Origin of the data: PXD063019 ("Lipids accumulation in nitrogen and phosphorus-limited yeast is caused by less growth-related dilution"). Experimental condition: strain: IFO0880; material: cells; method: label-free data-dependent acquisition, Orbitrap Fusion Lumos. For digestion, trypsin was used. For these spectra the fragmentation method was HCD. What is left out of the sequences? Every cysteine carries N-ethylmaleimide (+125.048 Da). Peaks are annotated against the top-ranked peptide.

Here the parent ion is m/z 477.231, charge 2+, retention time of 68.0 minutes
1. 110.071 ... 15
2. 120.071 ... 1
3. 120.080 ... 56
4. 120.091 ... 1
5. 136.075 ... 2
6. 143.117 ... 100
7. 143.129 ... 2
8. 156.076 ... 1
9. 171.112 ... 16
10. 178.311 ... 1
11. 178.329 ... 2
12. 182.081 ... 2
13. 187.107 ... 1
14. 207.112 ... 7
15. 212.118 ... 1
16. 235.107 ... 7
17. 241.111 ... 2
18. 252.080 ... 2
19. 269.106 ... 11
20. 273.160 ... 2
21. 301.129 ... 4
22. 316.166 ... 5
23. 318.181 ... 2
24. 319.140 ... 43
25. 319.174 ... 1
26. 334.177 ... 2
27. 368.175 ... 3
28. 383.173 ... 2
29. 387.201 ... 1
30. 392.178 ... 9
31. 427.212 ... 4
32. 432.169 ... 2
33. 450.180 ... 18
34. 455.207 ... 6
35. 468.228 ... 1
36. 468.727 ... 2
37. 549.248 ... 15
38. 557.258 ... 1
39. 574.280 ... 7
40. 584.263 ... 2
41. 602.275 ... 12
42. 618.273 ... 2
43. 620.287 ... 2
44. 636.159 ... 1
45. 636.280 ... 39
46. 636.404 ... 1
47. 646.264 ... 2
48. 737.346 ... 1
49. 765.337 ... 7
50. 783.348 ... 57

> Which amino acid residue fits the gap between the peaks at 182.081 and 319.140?
The two peaks differ by 137.059; this matches histidine (H), residue mass 137.059.

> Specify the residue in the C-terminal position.
Tyrosine [Y].

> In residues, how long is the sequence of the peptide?
Its length is 8 residues.

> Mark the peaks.
immonium H 110.07, immonium F 120.08, immonium Y 136.08, a2 143.12, b2 171.11, y1 182.08, int(SV) 187.11, int(FS-28) 207.11, int(FS) 235.11, int(MH-28) 241.11, int(MH) 269.11, y2-18 301.13, int(FSV-18) 316.17, b3 318.18, y2 319.14, int(FSV) 334.18, int(VMH) 368.18, y6-18(2+) 383.17, b4-18 387.20, y6(2+) 392.18, y3-18 432.17, y3 450.18, int(SVMH) 455.21, parent-18(2+) 468.23, y4 549.25, y5-18 618.27, y5 636.28, y6-18 765.34, y6 783.35

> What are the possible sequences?
GIFSVMHY 0.99

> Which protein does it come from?
Phosphoenolpyruvate carboxykinase (ATP) (AAT19DRAFT_10841, A0A2S9ZY59, Rhodotorula toruloides), residues 331 to 338; the same sequence is also encoded elsewhere (other genes: 3).

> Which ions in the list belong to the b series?
b2 and b3.

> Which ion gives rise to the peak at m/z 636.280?
The annotation at m/z 636.280 is y5, which stands for the last 5 residues (SVMHY), charge 1+.

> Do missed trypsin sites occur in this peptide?
The peptide contains none.